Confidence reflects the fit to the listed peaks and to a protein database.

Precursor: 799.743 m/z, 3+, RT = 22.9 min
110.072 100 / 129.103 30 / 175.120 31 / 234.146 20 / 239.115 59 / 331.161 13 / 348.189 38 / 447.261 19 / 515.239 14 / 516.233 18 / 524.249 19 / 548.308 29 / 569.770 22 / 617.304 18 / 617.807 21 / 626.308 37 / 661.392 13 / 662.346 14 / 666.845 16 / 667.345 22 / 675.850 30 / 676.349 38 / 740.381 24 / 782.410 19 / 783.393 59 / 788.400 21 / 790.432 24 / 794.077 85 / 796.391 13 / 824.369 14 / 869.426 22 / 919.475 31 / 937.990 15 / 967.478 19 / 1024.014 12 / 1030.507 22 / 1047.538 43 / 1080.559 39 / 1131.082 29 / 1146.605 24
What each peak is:
  234.15 y2 +SK
  348.19 y3 +N
  447.26 y4 +V
  548.31 y5 +T
  661.39 y6 +L
  790.43 y7 +E
  919.48 y8 +E
  1047.54 y9 +Q
  1146.61 y10 +V
  239.12 b2 +HT
  524.25 b5 +LGD
  331.16 b6^2+ +H
  824.37 b7 +Y
  569.77 b10^2+ +KAD
  626.31 b11^2+ +L
  675.85 b12^2+ +V
  129.10 y1-H2O
  1030.51 y9-NH3
  617.30 b11-H2O^2+
  617.81 b11-NH3^2+
  666.85 b12-H2O^2+
  967.48 b17-NH3^2+
  794.08 precursor-NH3^3+
  110.07 imm H
  667.35 b12-H2O^2+ 13C
  676.35 b12^2+ 13C
Assignment: HTLGDHYKADLVQEELTVNSK
Estimated confidence: 99%
PTMs: none
Monoisotopic mass: 2396.1972 Da
Bonds covered: 14 of 20
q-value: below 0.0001
From protein: 2-hydroxyglutaryl-CoA dehydratase (Component A) related protein (MMP0608, Q6LZL6)
Taxon: Methanococcus maripaludis
Measured neutral mass: 2396.207 Da

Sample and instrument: Species listed for the study: Nitratidesulfovibrio vulgaris str. Hildenborough and Methanococcus maripaludis S2. Sample details: material: whole cells; medium: CCMA medium, anaerobic, 37 °C; time: stationary phase. Digest: trypsin. How were the spectra acquired? On Orbitrap Exploris 480, using HCD.